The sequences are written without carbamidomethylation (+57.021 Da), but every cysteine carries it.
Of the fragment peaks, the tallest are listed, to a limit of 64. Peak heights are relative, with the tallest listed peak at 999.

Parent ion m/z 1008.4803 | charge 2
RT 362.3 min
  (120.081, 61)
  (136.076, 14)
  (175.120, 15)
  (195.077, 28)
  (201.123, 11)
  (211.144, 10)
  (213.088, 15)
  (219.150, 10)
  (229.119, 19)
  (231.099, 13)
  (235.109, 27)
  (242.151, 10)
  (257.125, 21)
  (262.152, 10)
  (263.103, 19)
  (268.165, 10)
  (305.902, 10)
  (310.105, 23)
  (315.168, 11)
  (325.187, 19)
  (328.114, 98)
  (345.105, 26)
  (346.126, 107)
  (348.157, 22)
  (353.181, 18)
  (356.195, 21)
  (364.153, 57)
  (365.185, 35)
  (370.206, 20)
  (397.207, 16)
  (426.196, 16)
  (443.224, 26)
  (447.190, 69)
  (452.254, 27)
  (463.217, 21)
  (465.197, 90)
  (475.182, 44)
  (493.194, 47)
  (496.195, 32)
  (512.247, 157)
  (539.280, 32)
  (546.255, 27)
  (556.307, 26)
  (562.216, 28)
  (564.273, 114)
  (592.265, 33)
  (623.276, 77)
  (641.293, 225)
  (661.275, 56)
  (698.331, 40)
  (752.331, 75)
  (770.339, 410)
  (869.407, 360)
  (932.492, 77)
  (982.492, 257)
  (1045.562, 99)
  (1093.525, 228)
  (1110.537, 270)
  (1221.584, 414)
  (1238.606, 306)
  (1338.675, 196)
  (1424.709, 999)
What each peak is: 365.185 (y2 +W(diox)K) | 512.247 (y3 +F) | 641.293 (y4 +E) | 770.339 (y5 +E) | 869.407 (y6 +V) | 982.492 (y7 +I) | 1110.537 (y8 +Q) | 1238.606 (y9 +Q) | 1424.709 (y11 +SV) | 231.099 (b2 +ET) | 346.126 (b3 +D) | 493.194 (b4 +F) | 592.265 (b5 +V) | 348.157 (y2-NH3) | 623.276 (y4-H2O) | 752.331 (y5-H2O) | 1093.525 (y8-NH3) | 1221.584 (y9-NH3) | 213.088 (b2-H2O) | 328.114 (b3-H2O) | 475.182 (b4-H2O) | 465.197 (a4) | 201.123 (int. VE-CO) | 229.119 (int. VE) | 235.109 (int. DF-CO) | 242.151 (int. QI) | 257.125 (int. QQ) | 263.103 (int. DF) | 315.168 (int. SVQ) | 356.195 (int. VQQ) | 364.153 (int. TDF) | 443.224 (int. SVQQ) | 463.217 (int. TDFV) | 120.081 (immonium F)
Likeliest peptide: ETDFVSVQQIVEEFW(diox)K, 90%
Share of listed intensity explained: 81%
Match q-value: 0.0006
Source protein: phosphoglucomutase (alpha-D-glucose-1,6-bisphosphate-dependent) (BN1205_033350, A0A0F7USE7)
Residues: 472-487
Precursor neutral mass: 2014.946 Da

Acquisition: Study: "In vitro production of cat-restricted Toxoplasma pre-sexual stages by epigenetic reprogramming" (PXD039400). The study's record names Homo sapiens and Toxoplasma gondii RH. Sample conditions: strain: RH AP2XII-1 mAID / AP2XI-2 mAID; material: infected human foreskin fibroblast cells; genotype: AP2XII-1 and AP2XI-2 conditional double knockdown (auxin-inducible degron); treatment: indole-3-acetic acid (AP2 depletion); time: 48 h; medium: DMEM with 10% fetal bovine serum. Proteolysis: trypsin. Data acquired on Q Exactive HF.